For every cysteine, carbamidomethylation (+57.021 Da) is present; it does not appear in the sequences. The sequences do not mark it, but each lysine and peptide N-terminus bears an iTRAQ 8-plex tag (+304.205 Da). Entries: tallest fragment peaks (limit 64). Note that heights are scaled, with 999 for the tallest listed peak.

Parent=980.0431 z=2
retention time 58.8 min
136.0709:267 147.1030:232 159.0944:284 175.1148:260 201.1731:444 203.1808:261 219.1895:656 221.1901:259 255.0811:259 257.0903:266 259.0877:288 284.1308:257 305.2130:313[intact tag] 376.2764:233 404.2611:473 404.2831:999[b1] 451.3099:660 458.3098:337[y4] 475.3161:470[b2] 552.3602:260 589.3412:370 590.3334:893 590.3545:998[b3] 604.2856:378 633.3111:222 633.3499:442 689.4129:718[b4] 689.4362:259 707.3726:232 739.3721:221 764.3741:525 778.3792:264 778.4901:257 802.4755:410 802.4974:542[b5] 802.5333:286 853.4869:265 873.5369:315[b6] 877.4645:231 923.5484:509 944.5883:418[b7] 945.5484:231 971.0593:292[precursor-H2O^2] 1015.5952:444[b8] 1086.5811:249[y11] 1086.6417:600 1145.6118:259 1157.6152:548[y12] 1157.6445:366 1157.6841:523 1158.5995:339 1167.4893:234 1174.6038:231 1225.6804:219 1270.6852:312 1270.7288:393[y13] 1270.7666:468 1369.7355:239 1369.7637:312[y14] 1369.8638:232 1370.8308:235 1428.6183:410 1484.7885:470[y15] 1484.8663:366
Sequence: VADVIAAANTAAEVALR [0.99]
Monoisotopic mass: 1958.1103 Da | Matched intensity: 32% | Bond coverage: 9 of 16 | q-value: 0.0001 | Protein: ERBB-3 BINDING PROTEIN 1 (Ahy_A02g006661, A0A445AKL9) | Position in protein: 137-153 | Species: Arachis hypogaea | Stretches of unproven order: N9-E13, V14-R17

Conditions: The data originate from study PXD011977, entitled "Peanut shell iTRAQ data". The sample material stems from Arachis hypogaea. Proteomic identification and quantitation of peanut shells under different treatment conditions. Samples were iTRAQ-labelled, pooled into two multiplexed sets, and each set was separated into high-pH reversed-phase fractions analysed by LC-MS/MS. Experimental condition: run type: fraction series; material: shell; extract: high-pH reversed-phase peptide fraction; itraq channels: mixed treatment conditions. Enzymatic digestion was performed using trypsin. Recorded on TripleTOF 5600.